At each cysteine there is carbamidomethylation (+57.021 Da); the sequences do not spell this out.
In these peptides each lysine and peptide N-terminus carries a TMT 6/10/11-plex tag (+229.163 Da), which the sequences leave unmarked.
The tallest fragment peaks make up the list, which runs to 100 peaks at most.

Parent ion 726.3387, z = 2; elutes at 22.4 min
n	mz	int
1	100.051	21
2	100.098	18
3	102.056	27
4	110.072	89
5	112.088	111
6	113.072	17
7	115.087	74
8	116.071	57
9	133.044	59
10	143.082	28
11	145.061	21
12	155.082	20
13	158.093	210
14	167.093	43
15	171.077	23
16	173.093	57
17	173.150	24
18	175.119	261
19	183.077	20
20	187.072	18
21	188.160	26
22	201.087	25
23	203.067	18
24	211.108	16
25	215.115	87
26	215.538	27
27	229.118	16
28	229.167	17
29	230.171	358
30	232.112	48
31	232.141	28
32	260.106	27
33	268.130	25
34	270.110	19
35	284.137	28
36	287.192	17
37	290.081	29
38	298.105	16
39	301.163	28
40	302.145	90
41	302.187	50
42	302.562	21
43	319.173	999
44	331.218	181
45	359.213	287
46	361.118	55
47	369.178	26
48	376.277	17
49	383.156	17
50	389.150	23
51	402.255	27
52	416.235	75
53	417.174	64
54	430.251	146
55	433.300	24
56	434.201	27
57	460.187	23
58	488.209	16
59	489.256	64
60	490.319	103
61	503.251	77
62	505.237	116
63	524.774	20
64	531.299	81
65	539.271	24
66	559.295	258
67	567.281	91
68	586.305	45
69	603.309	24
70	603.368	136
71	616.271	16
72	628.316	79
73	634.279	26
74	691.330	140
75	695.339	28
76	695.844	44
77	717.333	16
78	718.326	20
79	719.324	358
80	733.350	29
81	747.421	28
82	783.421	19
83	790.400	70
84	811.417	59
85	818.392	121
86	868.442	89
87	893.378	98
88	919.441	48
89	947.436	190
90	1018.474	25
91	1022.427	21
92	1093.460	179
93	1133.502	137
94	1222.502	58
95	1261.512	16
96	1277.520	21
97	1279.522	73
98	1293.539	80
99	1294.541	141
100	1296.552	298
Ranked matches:
1. EAECVEADSGR - 0.99
Modified residues: only the fixed ones
Molecular formula: C54[13C]4H95N16[15N]O24S
Calculated monoisotopic mass: 1450.6561 Da
Precursor error: +4.6 ppm
Matched intensity: 68%
Cleavages seen: 10 of 10
Neutral mass: 1450.663 Da
Ions assigned: 175.119 [y_1]; 232.141 [y_2]; 319.173 [y_3]; 434.201 [y_4]; 505.237 [y_5]; 634.279 [y_6]; 733.350 [y_7]; 893.378 [y_8]; 1022.427 [y_9]; 1093.460 [y_10]; 359.213 [b_1]; 430.251 [b_2]; 559.295 [b_3]; 719.324 [b_4]; 818.392 [b_5]; 947.436 [b_6]; 1018.474 [b_7]; 1133.502 [b_8]; 158.093 [y_1-NH3]; 215.115 [y_2-NH3]; 301.163 [y_3-H2O]; 302.145 [y_3-NH3]; 417.174 [y_4-NH3]; 488.209 [y_5-NH3]; 616.271 [y_6-H2O]; 331.218 [a_1]; 402.255 [a_2]; 531.299 [a_3]; 691.330 [a_4]; 790.400 [a_5]; 919.441 [a_6]; 717.333 [p-H2O++]; 145.061 [int SG]; 173.093 [int AE-CO]; 183.077 [int AE-H2O]; 187.072 [int AD]; 201.087 [int AE]; 203.067 [int DS]; 211.108 [int VE-H2O]; 229.118 [int VE]; 232.112 [int CV-CO]; 260.106 [int CV]; 290.081 [int EC]; 361.118 [int AEC]; 389.150 [int ECV]; 460.187 [int AECV]; 102.056 [imm(E)]; 112.088 [imm(R-NH3)]; 133.044 [imm(C(cam))]; 230.171 [intact tag]

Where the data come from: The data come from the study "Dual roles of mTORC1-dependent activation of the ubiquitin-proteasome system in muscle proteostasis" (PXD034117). Sample source (organism): Mus musculus. Experimental condition: material: skeletal muscle. Digestion: trypsin. Which instrument? Q Exactive HF.